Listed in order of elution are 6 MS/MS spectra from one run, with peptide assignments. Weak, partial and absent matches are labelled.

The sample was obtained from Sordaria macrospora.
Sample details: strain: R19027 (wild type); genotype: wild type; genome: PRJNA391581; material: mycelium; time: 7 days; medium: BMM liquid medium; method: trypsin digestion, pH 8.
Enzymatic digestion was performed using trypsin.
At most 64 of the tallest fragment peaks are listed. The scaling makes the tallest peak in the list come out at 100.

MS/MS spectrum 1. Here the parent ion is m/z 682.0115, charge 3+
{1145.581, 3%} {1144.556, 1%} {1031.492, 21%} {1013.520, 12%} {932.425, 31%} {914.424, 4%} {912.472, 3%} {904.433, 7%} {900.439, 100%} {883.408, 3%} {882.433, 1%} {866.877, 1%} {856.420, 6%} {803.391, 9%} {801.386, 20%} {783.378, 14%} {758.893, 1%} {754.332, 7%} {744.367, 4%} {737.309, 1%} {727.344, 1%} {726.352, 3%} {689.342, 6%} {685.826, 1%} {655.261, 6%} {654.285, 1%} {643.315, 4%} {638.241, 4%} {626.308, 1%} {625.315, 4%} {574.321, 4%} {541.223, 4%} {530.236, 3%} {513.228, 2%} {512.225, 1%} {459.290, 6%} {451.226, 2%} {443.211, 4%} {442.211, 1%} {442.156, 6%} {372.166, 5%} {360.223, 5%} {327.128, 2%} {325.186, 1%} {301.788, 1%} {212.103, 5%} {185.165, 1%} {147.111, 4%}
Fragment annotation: 147.111 (y(1)), 212.103 (PN internal), 325.186 (LPN internal), 327.128 (PND internal), 360.223 (y(3)), 372.166 (b(3)), 442.156 (PNDD internal), 442.211 (y(8)-NH3^2+), 459.290 (y(4)), 512.225 (b(5)-H2O), 530.236 (b(5)), 541.223 (PNDDV internal), 574.321 (y(5)), 625.315 (b(6)-H2O), 643.315 (b(6)), 689.342 (y(6)), 726.352 (b(7)-H2O), 727.344 (b(14)-NH3^2+), 744.367 (b(7)), 783.378 (b(8)-H2O), 801.386 (b(8)), 803.391 (y(7)), 882.433 (y(8)-H2O), 883.408 (y(8)-NH3), 900.439 (y(8)), 904.433 (a(9)), 914.424 (b(9)-H2O), 932.425 (b(9)), 1013.520 (y(9)), 1031.492 (b(10))
Sequences that fit:
* SFHASLTGMVLPNDDVNVK: moderate, 75%

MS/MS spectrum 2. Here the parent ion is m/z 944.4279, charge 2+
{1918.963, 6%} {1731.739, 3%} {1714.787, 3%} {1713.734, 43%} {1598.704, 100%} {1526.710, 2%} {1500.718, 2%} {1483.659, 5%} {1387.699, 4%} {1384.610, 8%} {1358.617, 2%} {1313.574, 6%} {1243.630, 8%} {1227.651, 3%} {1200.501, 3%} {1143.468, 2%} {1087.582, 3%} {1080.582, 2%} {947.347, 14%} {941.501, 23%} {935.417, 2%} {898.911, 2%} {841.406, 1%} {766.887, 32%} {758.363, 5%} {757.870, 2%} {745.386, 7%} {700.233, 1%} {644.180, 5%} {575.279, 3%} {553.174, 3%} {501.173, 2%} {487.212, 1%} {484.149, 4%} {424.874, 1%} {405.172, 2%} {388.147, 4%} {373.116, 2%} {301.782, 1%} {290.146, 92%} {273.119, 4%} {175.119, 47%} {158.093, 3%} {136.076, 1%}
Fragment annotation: none
Sequences that fit: unknown

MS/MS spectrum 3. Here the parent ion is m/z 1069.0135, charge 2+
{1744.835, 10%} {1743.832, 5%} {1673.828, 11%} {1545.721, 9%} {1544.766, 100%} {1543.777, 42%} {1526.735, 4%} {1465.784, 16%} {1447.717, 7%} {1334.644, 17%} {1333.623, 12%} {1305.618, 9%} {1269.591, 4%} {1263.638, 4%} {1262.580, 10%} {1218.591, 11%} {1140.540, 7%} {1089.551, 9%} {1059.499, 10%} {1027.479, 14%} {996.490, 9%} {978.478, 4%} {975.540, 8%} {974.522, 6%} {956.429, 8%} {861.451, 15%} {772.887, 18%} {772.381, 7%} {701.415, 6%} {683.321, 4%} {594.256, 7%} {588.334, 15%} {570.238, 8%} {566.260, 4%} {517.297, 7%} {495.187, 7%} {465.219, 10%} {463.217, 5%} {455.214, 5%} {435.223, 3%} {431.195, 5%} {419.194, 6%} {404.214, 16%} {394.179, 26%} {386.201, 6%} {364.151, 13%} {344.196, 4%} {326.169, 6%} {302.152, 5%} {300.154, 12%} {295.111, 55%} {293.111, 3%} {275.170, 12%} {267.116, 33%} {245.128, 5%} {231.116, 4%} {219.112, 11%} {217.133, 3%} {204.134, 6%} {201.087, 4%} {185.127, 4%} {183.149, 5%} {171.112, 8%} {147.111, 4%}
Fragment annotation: 147.111 (y(1)), 171.112 (VA internal), 185.127 (LA internal), 201.087 (AE internal), 204.134 (y(2)), 231.116 (MV internal), 267.116 (a(2)), 275.170 (y(3)), 295.111 (b(2)), 300.154 (VAE internal), 302.152 (MVA internal), 326.169 (PLD internal), 386.201 (y(4)-H2O), 394.179 (b(3)), 404.214 (y(4)), 431.195 (MVAE internal), 455.214 (EPLD internal), 465.219 (b(4)), 517.297 (y(5)), 566.260 (a(5)), 570.238 (PLDED internal), 588.334 (y(6)), 594.256 (b(5)), 683.321 (PLDEDL internal), 701.415 (y(7)), 772.381 (y(14)^2+), 861.451 (y(8)), 974.522 (y(9)), 978.478 (y(18)-H2O^2+), 1089.551 (y(10)), 1218.591 (y(11)), 1333.623 (y(12)), 1526.735 (y(14)-NH3), 1543.777 (y(14)), 1743.832 (y(16))
Sequences that fit:
* YMVAEPLDEDLC[Carbamidomethyl]LAIEAGK: very high, 99%
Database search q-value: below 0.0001
Source protein: Elongation factor 2 (SMACR_00852, A0A8S9A7J5)
Protein positions: 588-606
Protein's organism: Sordaria macrospora

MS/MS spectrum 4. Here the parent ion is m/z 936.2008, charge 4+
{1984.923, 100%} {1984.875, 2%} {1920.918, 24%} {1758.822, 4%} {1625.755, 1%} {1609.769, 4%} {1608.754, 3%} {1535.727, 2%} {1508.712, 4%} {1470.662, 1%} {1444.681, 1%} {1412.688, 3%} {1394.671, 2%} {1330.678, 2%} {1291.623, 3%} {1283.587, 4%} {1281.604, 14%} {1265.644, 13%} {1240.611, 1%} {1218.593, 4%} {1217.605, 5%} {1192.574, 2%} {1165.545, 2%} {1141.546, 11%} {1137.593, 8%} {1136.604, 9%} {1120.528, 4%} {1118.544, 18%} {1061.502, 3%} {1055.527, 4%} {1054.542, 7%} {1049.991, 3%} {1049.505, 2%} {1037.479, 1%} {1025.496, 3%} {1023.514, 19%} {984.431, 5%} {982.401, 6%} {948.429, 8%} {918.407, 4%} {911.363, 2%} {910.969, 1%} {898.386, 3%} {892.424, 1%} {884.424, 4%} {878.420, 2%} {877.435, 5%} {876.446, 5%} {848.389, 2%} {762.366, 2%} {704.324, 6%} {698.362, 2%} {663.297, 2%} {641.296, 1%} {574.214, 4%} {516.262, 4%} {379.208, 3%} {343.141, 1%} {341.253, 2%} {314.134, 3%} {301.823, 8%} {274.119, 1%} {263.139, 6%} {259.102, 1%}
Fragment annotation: none
Sequences that fit: not identified

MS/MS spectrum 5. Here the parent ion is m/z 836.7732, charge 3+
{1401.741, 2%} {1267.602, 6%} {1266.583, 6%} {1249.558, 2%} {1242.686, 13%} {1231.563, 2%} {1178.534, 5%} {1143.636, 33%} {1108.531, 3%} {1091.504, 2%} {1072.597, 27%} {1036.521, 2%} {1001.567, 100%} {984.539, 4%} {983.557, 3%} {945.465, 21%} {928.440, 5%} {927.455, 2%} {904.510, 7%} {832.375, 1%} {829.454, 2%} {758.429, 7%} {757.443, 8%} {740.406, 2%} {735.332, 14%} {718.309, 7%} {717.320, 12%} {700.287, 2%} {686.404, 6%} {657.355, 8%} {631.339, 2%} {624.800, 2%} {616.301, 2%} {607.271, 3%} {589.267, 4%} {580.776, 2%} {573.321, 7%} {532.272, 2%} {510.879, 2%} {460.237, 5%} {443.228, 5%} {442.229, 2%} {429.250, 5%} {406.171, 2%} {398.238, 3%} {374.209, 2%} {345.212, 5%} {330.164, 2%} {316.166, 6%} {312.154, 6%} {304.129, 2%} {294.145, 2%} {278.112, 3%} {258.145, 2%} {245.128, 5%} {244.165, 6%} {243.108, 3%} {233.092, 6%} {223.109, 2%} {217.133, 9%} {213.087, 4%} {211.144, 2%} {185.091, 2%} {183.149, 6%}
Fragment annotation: 183.149 (PI-CO internal), 211.144 (PI internal), 213.087 (b(2)-H2O), 217.133 (PF-CO internal), 243.108 (NQ internal), 244.165 (y(2)), 245.128 (PF internal), 258.145 (SAV internal), 278.112 (YN internal), 312.154 (b(3)-H2O), 316.166 (APF internal), 330.164 (b(3)), 345.212 (y(3)), 374.209 (PIY internal), 406.171 (YNQ internal), 429.250 (PFAL internal), 442.229 (y(4)-H2O), 460.237 (y(4)), 532.272 (PIYSA internal), 573.321 (y(5)), 589.267 (b(5)-H2O), 607.271 (b(5)), 631.339 (PIYSAV internal), 657.355 (PFALLD internal), 686.404 (y(6)), 717.320 (b(6)-H2O), 718.309 (b(6)-NH3), 735.332 (b(6)), 740.406 (y(7)-NH3), 757.443 (y(7)), 832.375 (b(7)), 904.510 (y(8)), 927.455 (b(8)-H2O), 928.440 (b(8)-NH3), 945.465 (b(8)), 983.557 (y(9)-H2O), 984.539 (y(9)-NH3), 1001.567 (y(9)), 1072.597 (y(10)), 1091.504 (b(9)-NH3), 1108.531 (b(9)), 1143.636 (y(11)), 1178.534 (b(10)-NH3), 1242.686 (y(12)), 1249.558 (b(11)-NH3), 1266.583 (b(11))
Sequences that fit:
* ETVYNQPIYSAVAAPFALLDTPK: very high, 99%
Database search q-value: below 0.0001
Source protein: Uncharacterized protein (SMACR_02671, A0A8S9A356)
Protein positions: 190-212
Protein's organism: Sordaria macrospora

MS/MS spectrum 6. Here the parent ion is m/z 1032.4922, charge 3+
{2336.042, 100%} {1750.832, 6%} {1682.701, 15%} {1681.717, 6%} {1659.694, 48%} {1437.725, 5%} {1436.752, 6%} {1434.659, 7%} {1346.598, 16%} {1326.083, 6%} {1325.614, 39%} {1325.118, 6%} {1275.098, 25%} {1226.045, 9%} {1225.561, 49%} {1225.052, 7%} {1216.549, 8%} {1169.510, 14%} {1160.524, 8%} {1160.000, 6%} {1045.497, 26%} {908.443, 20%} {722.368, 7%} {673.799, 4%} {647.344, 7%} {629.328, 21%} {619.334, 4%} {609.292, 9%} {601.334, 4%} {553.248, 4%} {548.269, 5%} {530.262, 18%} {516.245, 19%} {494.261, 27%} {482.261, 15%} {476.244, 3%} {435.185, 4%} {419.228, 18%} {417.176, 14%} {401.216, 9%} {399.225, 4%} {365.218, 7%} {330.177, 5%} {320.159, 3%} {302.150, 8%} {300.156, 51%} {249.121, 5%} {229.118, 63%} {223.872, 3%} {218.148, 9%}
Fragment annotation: 218.148 (y(2)), 229.118 (b(2)), 249.121 (FT internal), 300.156 (b(3)), 302.150 (AFT-H2O internal), 320.159 (AFT internal), 365.218 (y(3)), 399.225 (GVLE internal), 419.228 (AFTV internal), 435.185 (DAFT internal), 476.244 (y(4)-H2O), 494.261 (y(4)), 530.262 (b(5)-H2O), 548.269 (b(5)), 609.292 (y(5)), 629.328 (b(6)-H2O), 647.344 (b(6)), 673.799 (y(11)^2+), 722.368 (y(6)), 908.443 (y(7)), 1045.497 (y(8)), 1160.000 (y(20)-NH3^2+), 1160.524 (y(9)), 1216.549 (y(21)-NH3^2+), 1225.052 (y(21)^2+), 1325.118 (y(23)^2+), 1346.598 (y(11)), 1681.717 (y(14)), 2336.042 (y(20))
Sequences that fit:
* LDAFTVIGVLEQQPTDGEDHWLDEFAK plus a sodium ion in place of a proton (+21.982 Da), site not determined: high, 90%
Source protein: BTB domain-containing protein (SMACR_07310, A0A8S8ZHR1)
Protein positions: 197-223
Protein's organism: Sordaria macrospora